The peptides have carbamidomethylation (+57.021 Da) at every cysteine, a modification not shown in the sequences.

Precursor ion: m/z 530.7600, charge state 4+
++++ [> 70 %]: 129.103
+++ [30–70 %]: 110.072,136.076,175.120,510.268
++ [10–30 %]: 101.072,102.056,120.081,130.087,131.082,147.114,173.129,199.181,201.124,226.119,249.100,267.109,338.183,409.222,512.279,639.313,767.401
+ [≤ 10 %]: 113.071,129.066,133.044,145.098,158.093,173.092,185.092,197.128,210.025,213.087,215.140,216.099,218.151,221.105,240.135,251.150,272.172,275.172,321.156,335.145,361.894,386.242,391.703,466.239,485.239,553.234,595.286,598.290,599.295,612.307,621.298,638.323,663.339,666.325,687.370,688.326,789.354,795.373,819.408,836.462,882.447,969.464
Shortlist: {"ASQHELEKDLSDKQ(deam)TAYR": "99%"}
Calculated monoisotopic mass: 2119.0182 Da | Error: -3.4 ppm | Bonds covered: 12 of 17 | Protein match: Tektin-3 (TEKT3, Q9BXF9) | Location: 249-266 | Observed mass: 2119.011 Da | Order not fixed by the main ion series: A1-E5, D9-L10
Peak identities: 101.072 -> imm(Q), 102.056 -> imm(E), 110.072 -> imm(H), 131.082 -> a2, 136.076 -> imm(Y), 145.098 -> int TA-CO, 158.093 -> y1-NH3, 173.092 -> int TA, 173.129 -> int LS-CO, 175.120 -> y1, 201.124 -> int LS, 216.099 -> int SQ, 249.100 -> int HE-H2O, 267.109 -> int HE, 321.156 -> y2-NH3, 338.183 -> y2, 409.222 -> y3, 485.239 -> y8(2+), 510.268 -> y4, 553.234 -> b5, 599.295 -> y10(2+), 621.298 -> y5-H2O, 639.313 -> y5, 663.339 -> y11(2+), 666.325 -> b6, 767.401 -> y6, 795.373 -> b7, 882.447 -> y7, 969.464 -> y8

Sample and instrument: The sample under study is from Homo sapiens. Conditions of this sample: material: ejaculated spermatozoa. The protease here was trypsin. Method used for fragmentation: HCD.